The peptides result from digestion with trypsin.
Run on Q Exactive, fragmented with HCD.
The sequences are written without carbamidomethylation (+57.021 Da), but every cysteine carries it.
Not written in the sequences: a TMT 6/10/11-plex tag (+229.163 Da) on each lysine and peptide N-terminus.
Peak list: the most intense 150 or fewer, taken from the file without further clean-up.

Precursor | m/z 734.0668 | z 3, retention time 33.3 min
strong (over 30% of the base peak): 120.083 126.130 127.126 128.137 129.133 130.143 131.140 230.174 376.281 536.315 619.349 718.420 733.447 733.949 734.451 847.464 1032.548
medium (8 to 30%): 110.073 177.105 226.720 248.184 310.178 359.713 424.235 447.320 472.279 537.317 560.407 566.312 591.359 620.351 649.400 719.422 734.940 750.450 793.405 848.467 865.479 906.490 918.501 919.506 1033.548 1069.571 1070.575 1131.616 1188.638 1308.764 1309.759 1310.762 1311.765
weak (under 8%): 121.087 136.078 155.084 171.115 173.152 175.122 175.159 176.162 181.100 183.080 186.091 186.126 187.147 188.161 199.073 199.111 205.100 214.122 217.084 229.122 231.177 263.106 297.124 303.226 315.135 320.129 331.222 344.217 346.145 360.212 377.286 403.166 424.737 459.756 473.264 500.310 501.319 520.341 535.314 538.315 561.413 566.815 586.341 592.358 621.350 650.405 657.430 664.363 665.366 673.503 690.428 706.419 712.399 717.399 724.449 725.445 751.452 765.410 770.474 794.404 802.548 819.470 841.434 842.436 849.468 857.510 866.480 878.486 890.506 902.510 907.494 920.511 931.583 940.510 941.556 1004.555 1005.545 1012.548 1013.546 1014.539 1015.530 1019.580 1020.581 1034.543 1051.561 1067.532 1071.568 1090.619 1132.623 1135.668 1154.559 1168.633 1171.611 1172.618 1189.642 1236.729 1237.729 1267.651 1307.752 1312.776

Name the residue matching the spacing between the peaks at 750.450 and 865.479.
The difference is 115.029, which corresponds to aspartate (D), residue mass 115.027.

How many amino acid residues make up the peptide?
It has 15 residues.

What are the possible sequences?
NQFVEANVGFDTICK 0.99

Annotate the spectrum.
376.281: y1, 536.315: y2, 649.400: y3, 750.450: y4, 865.479: y5, 1012.548: y6, 1069.571: y7, 1168.633: y8, 344.217: b1, 472.279: b2, 619.349: b3, 718.420: b4, 847.464: b5, 918.501: b6, 1032.548: b7, 1131.616: b8, 1188.638: b9, 424.235: y5-H2O^2+, 1051.561: y7-H2O, 1171.611: b9-NH3, 591.359: a3, 690.428: a4, 819.470: a5, 890.506: a6, 1004.555: a7, 177.105: int GF-CO, 186.091: int AN, 186.126: int NV-CO, 199.073: int DT-H2O, 205.100: int GF, 214.122: int NV, 217.084: int DT, 229.122: int VE, 263.106: int FD, 297.124: int EAN-H2O, 315.135: int EAN, 320.129: int GFD, 120.083: Imm-F, 230.174: cleaved tag, 126.130: reporter ion, 127.126: reporter ion, 128.137: reporter ion, 129.133: reporter ion, 130.143: reporter ion, 131.140: reporter ion, 121.087: Imm-F isotope, 231.177: cleaved tag isotope, 377.286: y1 isotope, 424.737: y5-H2O^2+ isotope, 537.317: y2 isotope, 538.315: y2 2nd isotope, 592.358: a3 isotope, 620.351: b3 isotope, 621.350: b3 2nd isotope, 650.405: y3 isotope, 719.422: b4 isotope, 751.452: y4 isotope, 848.467: b5 isotope, 849.468: b5 2nd isotope, 866.480: y5 isotope, 919.506: b6 isotope, 920.511: b6 2nd isotope, 1005.545: a7 isotope, 1013.546: y6 isotope, 1014.539: y6 2nd isotope, 1015.530: y6 3rd isotope, 1033.548: b7 isotope, 1034.543: b7 2nd isotope, 1070.575: y7 isotope, 1071.568: y7 2nd isotope, 1132.623: b8 isotope, 1172.618: b9-NH3 isotope, 1189.642: b9 isotope
Probable co-eluting peptide: TGFEEILAK, 2+, precursor 733.45. Ions: 447.320: y2, 535.314: b3, 560.407: y3, 664.363: b4, 793.405: b5, 906.490: b6, 931.583: y6, 1019.580: b7, 1090.619: b8, 1135.668: y8